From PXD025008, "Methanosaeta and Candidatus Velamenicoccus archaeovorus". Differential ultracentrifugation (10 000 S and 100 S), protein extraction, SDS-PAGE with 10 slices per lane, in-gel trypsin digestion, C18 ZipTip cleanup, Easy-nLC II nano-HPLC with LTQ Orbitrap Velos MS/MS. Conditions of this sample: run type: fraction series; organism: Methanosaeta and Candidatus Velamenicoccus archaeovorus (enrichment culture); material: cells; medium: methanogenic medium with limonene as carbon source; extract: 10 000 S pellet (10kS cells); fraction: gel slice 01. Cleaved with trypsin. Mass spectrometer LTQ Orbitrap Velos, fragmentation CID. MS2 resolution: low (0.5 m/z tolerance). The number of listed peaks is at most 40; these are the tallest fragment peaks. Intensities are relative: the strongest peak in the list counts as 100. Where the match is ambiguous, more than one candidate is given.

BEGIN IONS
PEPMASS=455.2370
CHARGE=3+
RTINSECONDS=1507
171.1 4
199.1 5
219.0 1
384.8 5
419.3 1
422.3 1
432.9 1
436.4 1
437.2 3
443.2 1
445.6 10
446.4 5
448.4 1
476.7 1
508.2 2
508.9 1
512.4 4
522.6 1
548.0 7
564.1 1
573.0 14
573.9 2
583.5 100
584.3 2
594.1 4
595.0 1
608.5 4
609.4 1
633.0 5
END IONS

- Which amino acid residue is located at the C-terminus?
  It is arginine (R).

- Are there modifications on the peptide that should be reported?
  Negative.

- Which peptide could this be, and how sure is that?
  #1 VVAAADEERFTR (99%)

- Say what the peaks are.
  y_8 2+ (512.4), y_9 2+ (548.0), y_10 2+ (583.5), y_11 2+ (633.0), b_2 (199.1)

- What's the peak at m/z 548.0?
  What appears at m/z 548.0 is y_9 2+, namely the last 9 residues (AADEERFTR), charge 2+.